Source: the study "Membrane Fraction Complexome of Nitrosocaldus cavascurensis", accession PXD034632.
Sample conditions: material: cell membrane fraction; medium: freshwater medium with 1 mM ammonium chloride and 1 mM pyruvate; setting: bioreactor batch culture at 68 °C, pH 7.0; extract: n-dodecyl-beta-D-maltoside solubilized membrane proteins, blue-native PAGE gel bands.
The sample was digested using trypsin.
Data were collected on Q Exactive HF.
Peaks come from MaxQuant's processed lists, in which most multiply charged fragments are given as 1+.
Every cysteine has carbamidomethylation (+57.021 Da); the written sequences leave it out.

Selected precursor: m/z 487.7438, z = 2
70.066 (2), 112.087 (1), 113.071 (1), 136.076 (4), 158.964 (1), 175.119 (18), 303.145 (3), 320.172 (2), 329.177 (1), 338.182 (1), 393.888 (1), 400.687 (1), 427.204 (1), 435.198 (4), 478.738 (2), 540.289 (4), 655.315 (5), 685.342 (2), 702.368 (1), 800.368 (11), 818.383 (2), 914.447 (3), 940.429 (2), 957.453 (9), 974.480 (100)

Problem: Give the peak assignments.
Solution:
| m/z | ion |
|---|---|
| 112.09 | imm(R-NH3) |
| 136.08 | imm(Y) |
| 175.12 | y1 |
| 303.15 | b2-NH3 |
| 320.17 | b2 |
| 400.69 | b6^2+ |
| 427.20 | y3 |
| 435.20 | b3 |
| 478.74 | precursor-H2O^2+ |
| 540.29 | y4 |
| 655.32 | y5 |
| 685.34 | b5 |
| 800.37 | b6 |
| 974.48 | precursor |

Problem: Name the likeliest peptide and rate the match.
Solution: {"YRDIHDR": "very strong, 99%"}

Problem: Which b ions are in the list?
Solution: b2, b3, b5 and b6.

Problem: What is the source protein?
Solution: Uncharacterized protein (NCAV_0122, A0A2K5ANV6), residues 529 to 535.

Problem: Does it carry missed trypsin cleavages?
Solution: 1, located after R2.